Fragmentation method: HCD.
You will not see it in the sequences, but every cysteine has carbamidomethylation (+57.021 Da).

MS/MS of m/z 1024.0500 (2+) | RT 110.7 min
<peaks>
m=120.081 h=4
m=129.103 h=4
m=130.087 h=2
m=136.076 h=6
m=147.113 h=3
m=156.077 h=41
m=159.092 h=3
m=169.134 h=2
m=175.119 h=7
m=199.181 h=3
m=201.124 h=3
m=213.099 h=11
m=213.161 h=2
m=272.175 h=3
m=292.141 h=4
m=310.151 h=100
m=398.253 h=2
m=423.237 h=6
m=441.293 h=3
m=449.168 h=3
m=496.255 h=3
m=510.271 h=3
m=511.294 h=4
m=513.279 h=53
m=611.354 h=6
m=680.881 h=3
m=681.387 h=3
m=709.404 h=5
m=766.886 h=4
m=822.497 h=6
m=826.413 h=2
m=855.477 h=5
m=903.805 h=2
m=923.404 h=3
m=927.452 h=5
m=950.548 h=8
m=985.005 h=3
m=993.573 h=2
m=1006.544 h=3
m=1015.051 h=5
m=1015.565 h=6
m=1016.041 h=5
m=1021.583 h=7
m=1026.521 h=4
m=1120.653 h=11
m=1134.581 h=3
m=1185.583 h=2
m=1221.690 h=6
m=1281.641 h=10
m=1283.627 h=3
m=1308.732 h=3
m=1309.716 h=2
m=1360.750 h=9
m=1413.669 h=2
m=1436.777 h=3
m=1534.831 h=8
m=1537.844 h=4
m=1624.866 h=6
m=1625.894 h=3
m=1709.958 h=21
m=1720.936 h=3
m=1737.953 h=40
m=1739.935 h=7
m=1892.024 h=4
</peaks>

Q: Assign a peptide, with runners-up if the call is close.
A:
* RIQDPVLQAVTSQTSLPGH, confident

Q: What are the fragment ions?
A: y1 at 156.08 | VT internal at 201.12 | y2 at 213.10 | VL internal at 213.16 | y3-H2O at 292.14 | y3 at 310.15 | b3 at 398.25 | y4 at 423.24 | b4-NH3 at 496.26 | y5 at 510.27 | b9++ at 511.29 | b4 at 513.28 | b11++ at 611.35 | b6 at 709.40 | b7 at 822.50 | y8 at 826.41 | y9 at 927.45 | b8 at 950.55 | parent-H2O++ at 1015.05 | b9 at 1021.58 | y10 at 1026.52 | b10 at 1120.65 | b11 at 1221.69 | b12 at 1308.73 | b13 at 1436.78 | y15 at 1534.83 | b14 at 1537.84 | b15 at 1624.87 | a16 at 1709.96 | b16-NH3 at 1720.94 | b16 at 1737.95 | b18 at 1892.02

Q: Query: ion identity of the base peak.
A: That peak, m/z 310.151, is y3: the last 3 residues (PGH), charge 1+.